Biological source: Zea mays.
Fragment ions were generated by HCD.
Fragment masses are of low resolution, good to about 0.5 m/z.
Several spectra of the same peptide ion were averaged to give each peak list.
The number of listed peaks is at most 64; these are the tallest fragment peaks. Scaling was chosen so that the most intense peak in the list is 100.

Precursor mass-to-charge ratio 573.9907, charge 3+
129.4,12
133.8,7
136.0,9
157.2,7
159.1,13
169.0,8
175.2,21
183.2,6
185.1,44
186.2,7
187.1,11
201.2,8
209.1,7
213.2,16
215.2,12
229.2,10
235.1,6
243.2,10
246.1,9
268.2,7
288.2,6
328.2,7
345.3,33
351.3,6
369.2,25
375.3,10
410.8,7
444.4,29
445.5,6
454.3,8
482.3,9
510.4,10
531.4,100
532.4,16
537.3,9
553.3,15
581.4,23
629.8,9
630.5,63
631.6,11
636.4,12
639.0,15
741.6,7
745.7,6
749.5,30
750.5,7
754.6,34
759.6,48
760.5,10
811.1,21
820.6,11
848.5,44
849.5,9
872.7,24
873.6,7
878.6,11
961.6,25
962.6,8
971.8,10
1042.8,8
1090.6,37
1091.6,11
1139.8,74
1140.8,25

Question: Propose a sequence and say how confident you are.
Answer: VLC(cam)AHPAVLEVSVVAR [very strong, 99%]

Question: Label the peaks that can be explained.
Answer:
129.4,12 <n/a>
133.8,7 <n/a>
136.0,9 <n/a>
157.2,7 <y1-18>
159.1,13 <n/a>
169.0,8 <n/a>
175.2,21 <y1>
183.2,6 <n/a>
185.1,44 <a2>
186.2,7 <n/a>
187.1,11 <n/a>
201.2,8 <n/a>
209.1,7 <n/a>
213.2,16 <b2>
215.2,12 <n/a>
229.2,10 <y2-17>
235.1,6 <n/a>
243.2,10 <n/a>
246.1,9 <y2>
268.2,7 <n/a>
288.2,6 <n/a>
328.2,7 <y3-17>
345.3,33 <y3>
351.3,6 <n/a>
369.2,25 <n/a>
375.3,10 <b7(2+)>
410.8,7 <n/a>
444.4,29 <y4>
445.5,6 <y4+i>
454.3,8 <n/a>
482.3,9 <n/a>
510.4,10 <n/a>
531.4,100 <y5>
532.4,16 <y5+i>
537.3,9 <n/a>
553.3,15 <a5>
581.4,23 <b5>
629.8,9 <n/a>
630.5,63 <y6>
631.6,11 <y6+i>
636.4,12 <n/a>
639.0,15 <y12(2+) or b12(2+)>
741.6,7 <y7-18>
745.7,6 <y14-18(2+)>
749.5,30 <b7>
750.5,7 <b7+i>
754.6,34 <y14(2+)>
759.6,48 <y7>
760.5,10 <y7+i>
811.1,21 <y15(2+)>
820.6,11 <n/a>
848.5,44 <b8>
849.5,9 <b8+i>
872.7,24 <y8>
873.6,7 <y8+i>
878.6,11 <n/a>
961.6,25 <b9>
962.6,8 <b9+i>
971.8,10 <y9>
1042.8,8 <y10>
1090.6,37 <b10>
1091.6,11 <b10+i>
1139.8,74 <y11>
1140.8,25 <y11+i>

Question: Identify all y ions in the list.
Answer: y1, y2, y3, y4, y5, y6, y7, y8, y9, y10, y11, y14 and y15.